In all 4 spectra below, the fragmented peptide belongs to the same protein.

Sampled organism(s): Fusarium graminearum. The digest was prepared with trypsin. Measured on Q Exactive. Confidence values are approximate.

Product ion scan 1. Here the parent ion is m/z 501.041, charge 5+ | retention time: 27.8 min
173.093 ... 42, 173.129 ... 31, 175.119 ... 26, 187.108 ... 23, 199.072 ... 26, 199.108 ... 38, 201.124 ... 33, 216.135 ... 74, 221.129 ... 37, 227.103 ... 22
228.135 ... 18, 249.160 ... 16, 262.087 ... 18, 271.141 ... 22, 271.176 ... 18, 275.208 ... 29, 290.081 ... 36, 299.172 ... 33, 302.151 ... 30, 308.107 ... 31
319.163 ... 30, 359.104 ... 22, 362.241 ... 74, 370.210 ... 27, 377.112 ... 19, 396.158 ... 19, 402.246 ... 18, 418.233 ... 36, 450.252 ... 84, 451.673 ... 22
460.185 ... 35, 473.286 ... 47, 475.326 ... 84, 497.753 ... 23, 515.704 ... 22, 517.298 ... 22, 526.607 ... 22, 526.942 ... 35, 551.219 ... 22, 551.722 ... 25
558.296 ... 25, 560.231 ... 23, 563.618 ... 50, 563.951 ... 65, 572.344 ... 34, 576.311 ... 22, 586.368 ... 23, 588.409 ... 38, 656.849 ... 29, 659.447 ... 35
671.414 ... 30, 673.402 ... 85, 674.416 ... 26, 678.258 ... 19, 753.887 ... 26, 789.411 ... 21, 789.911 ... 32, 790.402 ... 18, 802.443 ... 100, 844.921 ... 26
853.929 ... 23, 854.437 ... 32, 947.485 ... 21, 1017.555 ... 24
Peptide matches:
1. ATFC(cam)ESVEAGHSAHDDQALISKK [99%]
Explained peaks:
173.093 ... 42 <b2>, 173.129 ... 31 <unassigned>, 175.119 ... 26 <unassigned>, 187.108 ... 23 <unassigned>, 199.072 ... 26 <unassigned>, 199.108 ... 38 <unassigned>, 201.124 ... 33 <unassigned>, 216.135 ... 74 <unassigned>, 221.129 ... 37 <unassigned>, 227.103 ... 22 <unassigned>
228.135 ... 18 <unassigned>, 249.160 ... 16 <unassigned>, 262.087 ... 18 <unassigned>, 271.141 ... 22 <unassigned>, 271.176 ... 18 <unassigned>, 275.208 ... 29 <y2>, 290.081 ... 36 <unassigned>, 299.172 ... 33 <unassigned>, 302.151 ... 30 <b3-H2O>, 308.107 ... 31 <unassigned>
319.163 ... 30 <unassigned>, 359.104 ... 22 <internal C(cam)ES-H2O>, 362.241 ... 74 <y3>, 370.210 ... 27 <unassigned>, 377.112 ... 19 <internal C(cam)ES>, 396.158 ... 19 <unassigned>, 402.246 ... 18 <unassigned>, 418.233 ... 36 <unassigned>, 450.252 ... 84 <unassigned>, 451.673 ... 22 <unassigned>
460.185 ... 35 <unassigned>, 473.286 ... 47 <unassigned>, 475.326 ... 84 <y4>, 497.753 ... 23 <unassigned>, 515.704 ... 22 <unassigned>, 517.298 ... 22 <unassigned>, 526.607 ... 22 <y15 3+>, 526.942 ... 35 <y15 3+ M+1>, 551.219 ... 22 <unassigned>, 551.722 ... 25 <unassigned>
558.296 ... 25 <unassigned>, 560.231 ... 23 <unassigned>, 563.618 ... 50 <unassigned>, 563.951 ... 65 <unassigned>, 572.344 ... 34 <unassigned>, 576.311 ... 22 <unassigned>, 586.368 ... 23 <unassigned>, 588.409 ... 38 <y5>, 656.849 ... 29 <y12 2+>, 659.447 ... 35 <y6>
671.414 ... 30 <unassigned>, 673.402 ... 85 <unassigned>, 674.416 ... 26 <unassigned>, 678.258 ... 19 <b6-H2O>, 753.887 ... 26 <y14 2+>, 789.411 ... 21 <y15 2+>, 789.911 ... 32 <y15 2+ M+1>, 790.402 ... 18 <unassigned>, 802.443 ... 100 <unassigned>, 844.921 ... 26 <y16-H2O 2+>
853.929 ... 23 <y16 2+>, 854.437 ... 32 <y16 2+ M+1>, 947.485 ... 21 <unassigned>, 1017.555 ... 24 <y9>

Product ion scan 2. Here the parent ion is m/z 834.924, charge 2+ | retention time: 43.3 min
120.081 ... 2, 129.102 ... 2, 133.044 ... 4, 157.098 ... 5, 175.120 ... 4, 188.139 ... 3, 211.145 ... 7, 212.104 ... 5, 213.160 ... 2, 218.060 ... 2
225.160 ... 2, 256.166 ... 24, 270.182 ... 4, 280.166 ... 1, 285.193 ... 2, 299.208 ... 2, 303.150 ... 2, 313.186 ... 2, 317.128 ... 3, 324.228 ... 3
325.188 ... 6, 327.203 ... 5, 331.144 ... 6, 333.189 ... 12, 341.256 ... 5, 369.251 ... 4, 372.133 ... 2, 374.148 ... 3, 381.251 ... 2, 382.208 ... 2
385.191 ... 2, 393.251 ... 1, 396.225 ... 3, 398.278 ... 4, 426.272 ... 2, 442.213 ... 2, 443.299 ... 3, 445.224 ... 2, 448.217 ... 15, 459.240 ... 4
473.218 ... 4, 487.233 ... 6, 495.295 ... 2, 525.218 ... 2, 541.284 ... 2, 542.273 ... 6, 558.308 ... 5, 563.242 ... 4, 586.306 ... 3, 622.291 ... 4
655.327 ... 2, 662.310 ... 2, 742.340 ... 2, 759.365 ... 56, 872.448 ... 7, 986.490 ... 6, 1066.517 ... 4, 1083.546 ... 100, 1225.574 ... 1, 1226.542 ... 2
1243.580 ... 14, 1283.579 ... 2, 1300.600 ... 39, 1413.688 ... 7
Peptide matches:
1. VGVLGC(cam)PNLPVDDSAR [99%]
Explained peaks:
120.081 ... 2 <unassigned>, 129.102 ... 2 <a2>, 133.044 ... 4 <imm C(cam)>, 157.098 ... 5 <b2>, 175.120 ... 4 <y1>, 188.139 ... 3 <unassigned>, 211.145 ... 7 <internal LP>, 212.104 ... 5 <internal PN>, 213.160 ... 2 <internal VL>, 218.060 ... 2 <internal GC(cam)>
225.160 ... 2 <unassigned>, 256.166 ... 24 <b3>, 270.182 ... 4 <internal GVL>, 280.166 ... 1 <unassigned>, 285.193 ... 2 <unassigned>, 299.208 ... 2 <unassigned>, 303.150 ... 2 <unassigned>, 313.186 ... 2 <unassigned>, 317.128 ... 3 <unassigned>, 324.228 ... 3 <unassigned>
325.188 ... 6 <internal PNL>, 327.203 ... 5 <internal GVLG>, 331.144 ... 6 <internal LGC(cam)>, 333.189 ... 12 <y3>, 341.256 ... 5 <a4>, 369.251 ... 4 <b4>, 372.133 ... 2 <internal C(cam)PN>, 374.148 ... 3 <unassigned>, 381.251 ... 2 <unassigned>, 382.208 ... 2 <unassigned>
385.191 ... 2 <unassigned>, 393.251 ... 1 <unassigned>, 396.225 ... 3 <unassigned>, 398.278 ... 4 <a5>, 426.272 ... 2 <b5>, 442.213 ... 2 <unassigned>, 443.299 ... 3 <unassigned>, 445.224 ... 2 <unassigned>, 448.217 ... 15 <y4>, 459.240 ... 4 <unassigned>
473.218 ... 4 <unassigned>, 487.233 ... 6 <unassigned>, 495.295 ... 2 <unassigned>, 525.218 ... 2 <unassigned>, 541.284 ... 2 <unassigned>, 542.273 ... 6 <y10 2+>, 558.308 ... 5 <a6>, 563.242 ... 4 <y5>, 586.306 ... 3 <b6>, 622.291 ... 4 <y11 2+>
655.327 ... 2 <unassigned>, 662.310 ... 2 <y6>, 742.340 ... 2 <y7-NH3>, 759.365 ... 56 <y7>, 872.448 ... 7 <y8>, 986.490 ... 6 <y9>, 1066.517 ... 4 <y10-NH3>, 1083.546 ... 100 <y10>, 1225.574 ... 1 <y11-H2O>, 1226.542 ... 2 <y11-NH3>
1243.580 ... 14 <y11>, 1283.579 ... 2 <y12-NH3>, 1300.600 ... 39 <y12>, 1413.688 ... 7 <y13>

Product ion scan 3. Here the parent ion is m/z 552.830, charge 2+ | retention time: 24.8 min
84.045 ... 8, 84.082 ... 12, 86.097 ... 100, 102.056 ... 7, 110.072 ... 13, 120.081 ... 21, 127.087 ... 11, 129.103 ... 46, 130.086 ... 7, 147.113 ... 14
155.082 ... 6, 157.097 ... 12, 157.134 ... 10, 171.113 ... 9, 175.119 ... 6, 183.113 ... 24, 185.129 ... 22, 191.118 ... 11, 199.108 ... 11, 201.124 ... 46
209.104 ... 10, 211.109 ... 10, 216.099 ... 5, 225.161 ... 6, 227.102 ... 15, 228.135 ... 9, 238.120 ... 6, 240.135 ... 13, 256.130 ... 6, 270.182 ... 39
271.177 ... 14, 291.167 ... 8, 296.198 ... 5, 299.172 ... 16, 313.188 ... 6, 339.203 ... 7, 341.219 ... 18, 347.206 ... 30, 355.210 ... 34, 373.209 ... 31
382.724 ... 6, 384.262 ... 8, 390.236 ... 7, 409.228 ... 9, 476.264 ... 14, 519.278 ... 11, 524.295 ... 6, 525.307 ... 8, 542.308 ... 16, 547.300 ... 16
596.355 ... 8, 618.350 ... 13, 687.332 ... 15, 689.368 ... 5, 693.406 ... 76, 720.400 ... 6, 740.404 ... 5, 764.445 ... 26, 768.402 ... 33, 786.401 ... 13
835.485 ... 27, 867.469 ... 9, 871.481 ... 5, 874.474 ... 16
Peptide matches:
1. GVIAAPAAVHAK [99%]
Explained peaks:
84.045 ... 8 <unassigned>, 84.082 ... 12 <imm K-NH3>, 86.097 ... 100 <imm L/I>, 102.056 ... 7 <unassigned>, 110.072 ... 13 <imm H>, 120.081 ... 21 <unassigned>, 127.087 ... 11 <unassigned>, 129.103 ... 46 <a2>, 130.086 ... 7 <y1-NH3>, 147.113 ... 14 <y1>
155.082 ... 6 <unassigned>, 157.097 ... 12 <b2>, 157.134 ... 10 <internal IA-CO>, 171.113 ... 9 <internal AV>, 175.119 ... 6 <unassigned>, 183.113 ... 24 <unassigned>, 185.129 ... 22 <internal IA>, 191.118 ... 11 <unassigned>, 199.108 ... 11 <unassigned>, 201.124 ... 46 <y2-NH3>
209.104 ... 10 <internal HA>, 211.109 ... 10 <unassigned>, 216.099 ... 5 <unassigned>, 225.161 ... 6 <unassigned>, 227.102 ... 15 <unassigned>, 228.135 ... 9 <unassigned>, 238.120 ... 6 <unassigned>, 240.135 ... 13 <internal AAP>, 256.130 ... 6 <unassigned>, 270.182 ... 39 <b3>
271.177 ... 14 <unassigned>, 291.167 ... 8 <unassigned>, 296.198 ... 5 <unassigned>, 299.172 ... 16 <unassigned>, 313.188 ... 6 <unassigned>, 339.203 ... 7 <internal PAAV>, 341.219 ... 18 <b4>, 347.206 ... 30 <y7 2+>, 355.210 ... 34 <y3>, 373.209 ... 31 <unassigned>
382.724 ... 6 <y8 2+>, 384.262 ... 8 <unassigned>, 390.236 ... 7 <unassigned>, 409.228 ... 9 <unassigned>, 476.264 ... 14 <internal PAAVH>, 519.278 ... 11 <unassigned>, 524.295 ... 6 <unassigned>, 525.307 ... 8 <unassigned>, 542.308 ... 16 <unassigned>, 547.300 ... 16 <internal PAAVHA>
596.355 ... 8 <y6>, 618.350 ... 13 <unassigned>, 687.332 ... 15 <unassigned>, 689.368 ... 5 <unassigned>, 693.406 ... 76 <y7>, 720.400 ... 6 <unassigned>, 740.404 ... 5 <unassigned>, 764.445 ... 26 <y8>, 768.402 ... 33 <unassigned>, 786.401 ... 13 <unassigned>
835.485 ... 27 <y9>, 867.469 ... 9 <unassigned>, 871.481 ... 5 <unassigned>, 874.474 ... 16 <unassigned>
Probable second peptide in the scan: RQLGSPEVVAQDPEK/3 at m/z 551.63, with y3 373.209, b5 542.308, y6 687.332, b7 768.402, y7 786.401, b8 867.469

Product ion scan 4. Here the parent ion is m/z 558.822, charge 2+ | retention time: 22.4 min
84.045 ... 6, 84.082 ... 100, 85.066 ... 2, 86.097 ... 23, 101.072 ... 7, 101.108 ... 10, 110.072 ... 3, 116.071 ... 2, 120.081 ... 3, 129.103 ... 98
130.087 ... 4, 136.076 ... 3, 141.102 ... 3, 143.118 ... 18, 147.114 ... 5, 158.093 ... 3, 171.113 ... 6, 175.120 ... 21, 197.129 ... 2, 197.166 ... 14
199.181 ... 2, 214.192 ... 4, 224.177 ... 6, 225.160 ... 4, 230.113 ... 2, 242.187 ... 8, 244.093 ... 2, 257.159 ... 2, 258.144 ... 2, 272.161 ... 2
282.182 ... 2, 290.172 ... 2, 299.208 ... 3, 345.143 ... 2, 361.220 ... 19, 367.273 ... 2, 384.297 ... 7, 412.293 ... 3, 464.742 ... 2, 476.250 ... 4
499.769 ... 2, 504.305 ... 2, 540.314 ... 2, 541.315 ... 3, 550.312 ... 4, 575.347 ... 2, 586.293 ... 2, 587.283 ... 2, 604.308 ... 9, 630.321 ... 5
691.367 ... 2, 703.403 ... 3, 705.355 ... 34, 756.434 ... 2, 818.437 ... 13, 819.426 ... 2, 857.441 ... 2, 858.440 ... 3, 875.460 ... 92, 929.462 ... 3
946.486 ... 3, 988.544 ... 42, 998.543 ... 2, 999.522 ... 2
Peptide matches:
1. KLGITQDSVR [99%]
Explained peaks:
84.045 ... 6 <imm Q-NH3>, 84.082 ... 100 <imm K-NH3>, 85.066 ... 2 <unassigned>, 86.097 ... 23 <imm L/I>, 101.072 ... 7 <imm Q>, 101.108 ... 10 <a1>, 110.072 ... 3 <unassigned>, 116.071 ... 2 <unassigned>, 120.081 ... 3 <unassigned>, 129.103 ... 98 <unassigned>
130.087 ... 4 <unassigned>, 136.076 ... 3 <unassigned>, 141.102 ... 3 <unassigned>, 143.118 ... 18 <internal LG-CO>, 147.114 ... 5 <unassigned>, 158.093 ... 3 <y1-NH3>, 171.113 ... 6 <internal LG>, 175.120 ... 21 <y1>, 197.129 ... 2 <unassigned>, 197.166 ... 14 <unassigned>
199.181 ... 2 <unassigned>, 214.192 ... 4 <a2>, 224.177 ... 6 <b2-H2O>, 225.160 ... 4 <b2-NH3>, 230.113 ... 2 <internal TQ>, 242.187 ... 8 <b2>, 244.093 ... 2 <internal QD>, 257.159 ... 2 <y2-NH3>, 258.144 ... 2 <unassigned>, 272.161 ... 2 <internal GIT>
282.182 ... 2 <b3-NH3>, 290.172 ... 2 <unassigned>, 299.208 ... 3 <b3>, 345.143 ... 2 <internal TQD>, 361.220 ... 19 <y3>, 367.273 ... 2 <unassigned>, 384.297 ... 7 <a4>, 412.293 ... 3 <b4>, 464.742 ... 2 <unassigned>, 476.250 ... 4 <y4>
499.769 ... 2 <unassigned>, 504.305 ... 2 <unassigned>, 540.314 ... 2 <unassigned>, 541.315 ... 3 <unassigned>, 550.312 ... 4 <precursor-NH3 2+>, 575.347 ... 2 <unassigned>, 586.293 ... 2 <y5-H2O>, 587.283 ... 2 <y5-NH3>, 604.308 ... 9 <y5>, 630.321 ... 5 <unassigned>
691.367 ... 2 <unassigned>, 703.403 ... 3 <unassigned>, 705.355 ... 34 <y6>, 756.434 ... 2 <b7>, 818.437 ... 13 <y7>, 819.426 ... 2 <unassigned>, 857.441 ... 2 <unassigned>, 858.440 ... 3 <y8-NH3>, 875.460 ... 92 <y8>, 929.462 ... 3 <unassigned>
946.486 ... 3 <unassigned>, 988.544 ... 42 <y9>, 998.543 ... 2 <unassigned>, 999.522 ... 2 <unassigned>

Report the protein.
3'(2'),5'-bisphosphate nucleotidase (FUG_LOCUS187954, A0A2H3FHT7, Gibberella zeae).

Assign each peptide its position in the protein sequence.
VGVLGCPNLPVDDSAR (164-179), ATFCESVEAGHSAHDDQALISKK (232-254), KLGITQDSVR (254-263), GVIAAPAAVHAK (332-343).

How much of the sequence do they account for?
They cover 60 of 357 residues (17%).